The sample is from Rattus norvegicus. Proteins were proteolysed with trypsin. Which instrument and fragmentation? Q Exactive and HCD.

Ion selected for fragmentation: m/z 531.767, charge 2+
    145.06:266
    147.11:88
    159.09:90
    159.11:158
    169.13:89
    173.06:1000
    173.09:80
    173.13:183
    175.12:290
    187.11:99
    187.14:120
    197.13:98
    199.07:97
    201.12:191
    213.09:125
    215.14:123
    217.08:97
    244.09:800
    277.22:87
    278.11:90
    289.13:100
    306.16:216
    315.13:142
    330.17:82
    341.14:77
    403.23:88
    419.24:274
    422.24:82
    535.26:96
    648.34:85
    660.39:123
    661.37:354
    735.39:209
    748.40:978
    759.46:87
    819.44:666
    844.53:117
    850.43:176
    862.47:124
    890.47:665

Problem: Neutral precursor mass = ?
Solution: From (m/z − 1.00728) × 2 we get 1061.519 Da.

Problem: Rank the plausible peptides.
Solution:
  [Carbamyl]-EAASELLMR (90%)

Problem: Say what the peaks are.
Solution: 145.06 [a_1]; 173.06 [b_1]; 175.12 [y_1]; 199.07 [int(SE-H2O)]; 217.08 [int(SE)]; 244.09 [b_2]; 289.13 [y_2-NH3]; 306.16 [y_2]; 315.13 [b_3]; 330.17 [int(SEL)]; 419.24 [y_3]; 661.37 [y_5]; 748.40 [y_6]; 819.44 [y_7]; 890.47 [y_8]

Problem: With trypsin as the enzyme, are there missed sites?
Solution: None present.

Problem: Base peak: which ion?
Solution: The annotation at m/z 173.06 is b_1, which stands for the first residue (E), charge 1+.

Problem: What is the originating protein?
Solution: Spectrin beta chain (Sptbn1, A6JQC5), residues 1262 to 1270.